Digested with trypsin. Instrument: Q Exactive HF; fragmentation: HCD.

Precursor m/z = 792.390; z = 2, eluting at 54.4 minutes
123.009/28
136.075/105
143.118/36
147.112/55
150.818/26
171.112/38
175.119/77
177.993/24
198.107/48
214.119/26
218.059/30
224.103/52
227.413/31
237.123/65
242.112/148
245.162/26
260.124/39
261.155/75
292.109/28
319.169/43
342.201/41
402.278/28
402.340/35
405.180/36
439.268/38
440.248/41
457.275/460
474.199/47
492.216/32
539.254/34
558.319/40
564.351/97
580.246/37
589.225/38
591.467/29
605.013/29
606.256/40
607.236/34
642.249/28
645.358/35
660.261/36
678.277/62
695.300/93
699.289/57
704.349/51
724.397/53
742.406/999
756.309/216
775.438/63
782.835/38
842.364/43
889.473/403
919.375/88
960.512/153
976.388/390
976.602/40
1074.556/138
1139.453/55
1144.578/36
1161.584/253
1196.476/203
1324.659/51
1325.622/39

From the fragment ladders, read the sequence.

Given a precursor m/z of 792.390 and a charge of 2+, the neutral mass equals 1582.765 Da.

With water plus a proton (19.018) as the starting point, the y ladder from the C-terminus reads:
y1 147.112: +128.094 = K
y2 261.155: +114.043 = N
y4 457.275: +196.120 = possibly P + V (order not shown)
y5 558.319: +101.044 = T
y6 645.358: +87.039 = S
y7 742.406: +97.048 = P
y8 889.473: +147.067 = F
y9 960.512: +71.039 = A
y10 1074.556: +114.044 = N
y11 1161.584: +87.028 = S
y12 1324.659: +163.075 = Y
MH+ minus the last y ion: 259.11 = possibly C(+57.02) + V, or M + Q (order not shown)

b series read N-terminus first; origin at a proton (1.007):
b 260.124: +259.117 = possibly C(+57.02) + V, or K + M, or M + Q (order not shown)
b 695.300: +435.176 = an open gap
b 842.364: +147.064 = F

So far the sequence reads {259.117}YSNAFPST{196.120}NK, with masses in place of the unread parts.

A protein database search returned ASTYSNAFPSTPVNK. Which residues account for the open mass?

AST accounts for the 259.117 gap (calc. 259.117).
PV accounts for the 196.120 gap (calc. 196.121).
The whole peptide comes to 1582.763 Da, against 1582.765 measured.

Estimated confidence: almost certain, 99%
Fragment annotation: immonium Y at 136.075, y1 at 147.112, int(VN) at 214.119, b3-H2O at 242.112, b3 at 260.124, y2 at 261.155, b4-H2O at 405.180, y4-H2O at 439.268, y4-NH3 at 440.248, y4 at 457.275, y5 at 558.319, b6-H2O at 606.256, b6-NH3 at 607.236, y6 at 645.358, b7-NH3 at 678.277, b7 at 695.300, y13-H2O(2+) at 704.349, y7-H2O at 724.397, y7 at 742.406, b8 at 842.364, y8 at 889.473, y9 at 960.512, y10 at 1074.556, y11 at 1161.584, y12 at 1324.659
Looks chimeric with: GLGC[Carbamidomethyl]GYGYGC[Carbamidomethyl]GYGSR, charge 2, m/z 792.32; its peaks: b2 at 171.112, y1 at 175.119, y3 at 319.169, y5 at 539.254, y6 at 699.289, y7 at 756.309, y8 at 919.375, y9 at 976.388, y10 at 1139.453, y11 at 1196.476